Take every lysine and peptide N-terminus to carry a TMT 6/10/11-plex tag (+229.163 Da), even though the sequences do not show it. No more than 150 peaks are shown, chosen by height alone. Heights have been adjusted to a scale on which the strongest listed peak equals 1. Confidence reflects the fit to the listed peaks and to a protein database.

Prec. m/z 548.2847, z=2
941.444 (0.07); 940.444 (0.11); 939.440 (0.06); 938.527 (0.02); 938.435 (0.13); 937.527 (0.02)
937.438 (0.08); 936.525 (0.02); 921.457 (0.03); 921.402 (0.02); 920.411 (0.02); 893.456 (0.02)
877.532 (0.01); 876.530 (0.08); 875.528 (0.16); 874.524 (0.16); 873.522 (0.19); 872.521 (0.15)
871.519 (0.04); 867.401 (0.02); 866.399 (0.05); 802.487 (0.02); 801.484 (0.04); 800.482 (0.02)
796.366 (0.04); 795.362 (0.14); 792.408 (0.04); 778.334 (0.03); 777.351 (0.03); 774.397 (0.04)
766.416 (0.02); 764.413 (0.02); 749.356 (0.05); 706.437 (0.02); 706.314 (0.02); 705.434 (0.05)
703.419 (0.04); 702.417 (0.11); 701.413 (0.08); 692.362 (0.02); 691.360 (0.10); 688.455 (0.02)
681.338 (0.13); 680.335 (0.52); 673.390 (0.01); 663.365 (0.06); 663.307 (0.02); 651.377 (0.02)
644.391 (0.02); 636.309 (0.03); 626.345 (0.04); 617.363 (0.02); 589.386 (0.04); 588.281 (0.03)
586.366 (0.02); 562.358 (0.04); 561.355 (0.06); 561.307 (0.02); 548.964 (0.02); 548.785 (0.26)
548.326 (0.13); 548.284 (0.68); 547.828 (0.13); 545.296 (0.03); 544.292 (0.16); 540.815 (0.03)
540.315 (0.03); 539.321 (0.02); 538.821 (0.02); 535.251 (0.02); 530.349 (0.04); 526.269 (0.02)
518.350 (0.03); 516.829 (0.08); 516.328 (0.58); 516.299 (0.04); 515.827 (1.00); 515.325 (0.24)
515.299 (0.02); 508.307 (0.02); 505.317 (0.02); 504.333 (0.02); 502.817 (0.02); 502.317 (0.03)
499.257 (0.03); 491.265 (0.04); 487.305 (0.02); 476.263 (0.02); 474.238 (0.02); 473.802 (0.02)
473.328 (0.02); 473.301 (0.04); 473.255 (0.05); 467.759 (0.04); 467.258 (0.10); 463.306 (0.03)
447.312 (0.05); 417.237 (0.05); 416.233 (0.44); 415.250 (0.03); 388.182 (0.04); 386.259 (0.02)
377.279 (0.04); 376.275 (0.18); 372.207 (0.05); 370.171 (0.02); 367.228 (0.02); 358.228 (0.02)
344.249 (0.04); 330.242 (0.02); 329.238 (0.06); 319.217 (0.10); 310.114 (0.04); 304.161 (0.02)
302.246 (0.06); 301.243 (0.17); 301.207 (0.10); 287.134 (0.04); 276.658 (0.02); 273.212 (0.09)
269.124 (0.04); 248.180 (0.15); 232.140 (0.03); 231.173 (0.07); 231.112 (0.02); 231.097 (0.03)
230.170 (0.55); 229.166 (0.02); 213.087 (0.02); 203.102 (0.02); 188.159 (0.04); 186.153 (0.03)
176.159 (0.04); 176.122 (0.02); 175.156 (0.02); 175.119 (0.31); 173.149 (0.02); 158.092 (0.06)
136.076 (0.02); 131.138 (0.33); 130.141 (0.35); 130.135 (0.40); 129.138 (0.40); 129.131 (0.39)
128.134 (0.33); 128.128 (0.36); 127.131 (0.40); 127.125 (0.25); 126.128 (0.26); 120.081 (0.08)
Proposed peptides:
#1 ADGAFTER: 0.99
Calculated mass: 1094.5559 Da
Precursor mass error: -1.0 ppm
Matched intensity: 54%
Bond coverage: 7 of 7
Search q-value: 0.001
Residues whose order the peaks leave open: none
Marked peaks: [(120.081, "immonium F"), (126.128, "tag reporter"), (127.125, "tag reporter"), (127.131, "tag reporter"), (128.128, "tag reporter"), (128.134, "tag reporter"), (129.131, "tag reporter"), (129.138, "tag reporter"), (130.135, "tag reporter"), (130.141, "tag reporter"), (131.138, "tag reporter"), (158.092, "y1-17"), (175.119, "y1"), (176.122, "y1+i"), (230.170, "cleaved tag"), (231.173, "cleaved tag+i"), (273.212, "a1"), (287.134, "y2-17"), (301.207, "b1"), (304.161, "y2"), (388.182, "y3-17"), (416.233, "b2"), (417.237, "b2+i"), (473.255, "b3"), (516.299, "a4"), (535.251, "y4-17"), (544.292, "b4"), (545.296, "b4+i"), (548.284, "p^2"), (548.785, "p^2+i"), (663.307, "y6-17"), (663.365, "a5"), (680.335, "y6"), (681.338, "y6+i"), (691.360, "b5"), (692.362, "b5+i"), (764.413, "a6"), (774.397, "b6-18"), (777.351, "y7-18"), (778.334, "y7-17"), (792.408, "b6"), (795.362, "y7"), (796.366, "y7+i"), (893.456, "a7"), (921.457, "b7")]

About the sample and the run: The sample derives from Drosophila melanogaster. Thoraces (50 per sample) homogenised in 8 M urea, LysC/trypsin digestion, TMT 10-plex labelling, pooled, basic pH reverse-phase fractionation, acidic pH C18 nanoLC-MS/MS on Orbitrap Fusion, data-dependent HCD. Sample details: run type: fraction series; strain: w1118; material: thorax (skeletal muscle), male; mixed conditions: age 1 week and 8 weeks; fraction: 1. Protein digestion was performed with trypsin. Instrument used: Orbitrap Fusion. Fragmentation used: HCD.